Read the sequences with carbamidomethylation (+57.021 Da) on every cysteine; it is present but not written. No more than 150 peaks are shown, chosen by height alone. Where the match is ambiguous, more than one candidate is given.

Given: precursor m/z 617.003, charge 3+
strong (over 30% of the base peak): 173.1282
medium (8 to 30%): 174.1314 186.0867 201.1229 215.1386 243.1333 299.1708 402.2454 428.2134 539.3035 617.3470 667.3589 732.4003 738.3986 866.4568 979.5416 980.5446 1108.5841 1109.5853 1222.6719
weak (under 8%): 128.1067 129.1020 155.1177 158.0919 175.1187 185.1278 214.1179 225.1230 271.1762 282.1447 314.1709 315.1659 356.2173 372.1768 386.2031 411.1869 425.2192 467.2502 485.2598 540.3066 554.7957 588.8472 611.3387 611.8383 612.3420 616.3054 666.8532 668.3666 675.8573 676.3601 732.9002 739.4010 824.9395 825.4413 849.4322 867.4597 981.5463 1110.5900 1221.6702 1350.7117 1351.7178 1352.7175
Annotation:
  173.13 a2
  738.40 y6
  201.12 b2
  866.46 y7
  243.13 int LE
  299.17 int NAL
  1108.58 y9
  186.09 int NA
  979.54 y8
  539.30 y4
  732.40 y12++
  215.14 int LE-CO
  428.21 int NALE
  174.13 a2 isotope
  1222.67 y10 isotope
  1109.59 y9 isotope
  667.36 y5
  980.54 y8 isotope
  402.25 y3
  175.12 y1
  1221.67 y10
  158.09 y1-NH3
  867.46 y7 isotope
  825.44 y14++ isotope
  824.94 y14++
  225.12 int LE-H2O
  676.36 y11++ isotope
  485.26 int LEIE
  739.40 y6 isotope
  611.34 y10++
  315.17 b3
  1350.71 y11
  675.86 y11++
  1110.59 y9 2nd isotope
  425.22 y7-NH3++
  611.84 y10++ isotope
  185.13 int AL
  668.37 y5 isotope
  981.55 y8 2nd isotope
  1351.72 y11 isotope
  386.20 b4
  666.85 y11-H2O++
  554.80 y9++
  356.22 int LEI
  540.31 y4 isotope
  732.90 y12++ isotope
  1352.72 y11 2nd isotope
  214.12 int VN
  612.34 y10++ 2nd isotope
  271.18 y2-NH3
  372.18 int EIE
  314.17 int ALE
  849.43 y7-NH3
Assignment: TVNALEIELQAQHNLR (high, 99%)
PTMs: none
Chemical formula: C79H133N25O26
Theoretical neutral mass: 1847.9854 Da
Intensity explained: 93%
Bonds covered: 13 of 15
Observed mass: 1847.987 Da
Order not shown by the fragments: T1-V2, N14-L15

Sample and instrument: Recorded for this sample: material: biological traces on historical clothing; extract: SDS-PAGE single band, trypsin digest. Proteins were subjected to digestion with trypsin. The instrument used was Orbitrap Astral.